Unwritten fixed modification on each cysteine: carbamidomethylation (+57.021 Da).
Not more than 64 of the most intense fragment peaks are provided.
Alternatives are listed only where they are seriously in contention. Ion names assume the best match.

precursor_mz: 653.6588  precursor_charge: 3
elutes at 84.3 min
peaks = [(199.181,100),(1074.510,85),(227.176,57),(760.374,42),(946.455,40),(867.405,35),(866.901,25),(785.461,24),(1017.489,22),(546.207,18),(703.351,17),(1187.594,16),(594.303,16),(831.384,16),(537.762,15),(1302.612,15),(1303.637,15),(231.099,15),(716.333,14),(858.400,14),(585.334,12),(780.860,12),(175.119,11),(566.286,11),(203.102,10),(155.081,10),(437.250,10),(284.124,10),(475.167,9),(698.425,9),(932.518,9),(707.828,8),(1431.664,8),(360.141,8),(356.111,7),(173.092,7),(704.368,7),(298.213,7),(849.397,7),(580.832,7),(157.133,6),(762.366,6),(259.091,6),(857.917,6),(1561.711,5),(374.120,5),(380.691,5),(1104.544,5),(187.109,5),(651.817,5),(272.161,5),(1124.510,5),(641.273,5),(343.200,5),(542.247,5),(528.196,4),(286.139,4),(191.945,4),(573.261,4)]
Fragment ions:
| m/z | ion |
|---|---|
| 155.081 | int. AT-18 |
| 173.092 | int. AT |
| 175.119 | y1 |
| 199.181 | a2 |
| 203.102 | int. TE-28 |
| 227.176 | b2 |
| 231.099 | int. TE |
| 259.091 | int. EE |
| 286.139 | int. DIG |
| 298.213 | b3 |
| 356.111 | int. EED-18 |
| 360.141 | int. TEE |
| 374.120 | int. EED |
| 380.691 | y6^2 |
| 437.250 | y3 |
| 475.167 | int. TEED |
| 537.762 | y9^2 |
| 566.286 | y4 |
| 594.303 | y10^2 |
| 651.817 | y11^2 |
| 703.351 | y5 |
| 707.828 | y12-17^2 |
| 716.333 | y12^2 |
| 760.374 | y6 |
| 780.860 | y13^2 |
| 831.384 | y14^2 |
| 866.901 | y15^2 |
| 867.405 | y15^2 M+1 |
| 946.455 | y7 |
| 1017.489 | y8 |
| 1074.510 | y9 |
| 1187.594 | y10 |
| 1302.612 | y11 |
| 1431.664 | y12 |
Proposed peptide: ILATEEDIGAWGHEYVR - 99%
Modifications: none
Mass error: +0.6 ppm
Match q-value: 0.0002
Protein: 26S proteasome non-ATPase regulatory subunit 2 (RvY_18076-1, A0A1D1WAK8)
Residues: 133-149

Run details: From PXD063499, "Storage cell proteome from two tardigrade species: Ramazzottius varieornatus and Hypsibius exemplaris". Species in the dataset: Ramazzottius varieornatus and Hypsibius exemplaris. Experimental condition: material: storage cells; treatment: starved 48 h. Peptides were generated by digestion with trypsin. Setup: Orbitrap Exploris 480, HCD.